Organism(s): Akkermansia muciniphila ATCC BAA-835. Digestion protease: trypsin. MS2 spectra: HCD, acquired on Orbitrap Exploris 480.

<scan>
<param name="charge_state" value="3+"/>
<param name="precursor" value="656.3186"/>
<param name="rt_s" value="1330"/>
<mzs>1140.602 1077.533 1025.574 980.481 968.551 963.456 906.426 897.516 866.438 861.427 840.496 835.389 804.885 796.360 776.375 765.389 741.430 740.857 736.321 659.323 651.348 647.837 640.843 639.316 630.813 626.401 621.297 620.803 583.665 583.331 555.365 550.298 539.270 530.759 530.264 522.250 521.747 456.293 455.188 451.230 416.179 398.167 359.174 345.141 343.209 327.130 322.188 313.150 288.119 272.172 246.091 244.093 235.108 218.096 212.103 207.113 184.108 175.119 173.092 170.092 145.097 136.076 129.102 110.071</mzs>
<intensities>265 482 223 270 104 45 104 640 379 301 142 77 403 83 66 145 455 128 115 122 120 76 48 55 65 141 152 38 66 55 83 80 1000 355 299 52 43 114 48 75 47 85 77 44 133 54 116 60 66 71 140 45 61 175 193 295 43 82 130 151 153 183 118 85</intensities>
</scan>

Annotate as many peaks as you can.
{"imm(Y)": 136.08, "y1": 175.12, "a2": 218.10, "b2": 246.09, "b3": 359.17, "b10-H2O²⁺": 522.25, "y6": 621.30, "y12²⁺": 630.81, "y13²⁺": 659.32, "y7": 736.32, "y14²⁺": 740.86, "y15²⁺": 776.38, "y16²⁺": 804.89, "y8": 835.39, "y17²⁺": 861.43, "y9": 906.43}

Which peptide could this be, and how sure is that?
- NMLGAYGPEKAVDGNTSSR - 99%
Another precursor seems to contribute: TADGAGVDAVIAPR/2 at m/z 656.85, with b2 173.09, y2 272.17, b3 288.12, y3 343.21, b4 345.14, b5 416.18, y4 456.29, y5 555.37, y6 626.40, y7 741.43, y8 840.50, y9 897.52, y10 968.55, y11 1025.57, y12 1140.60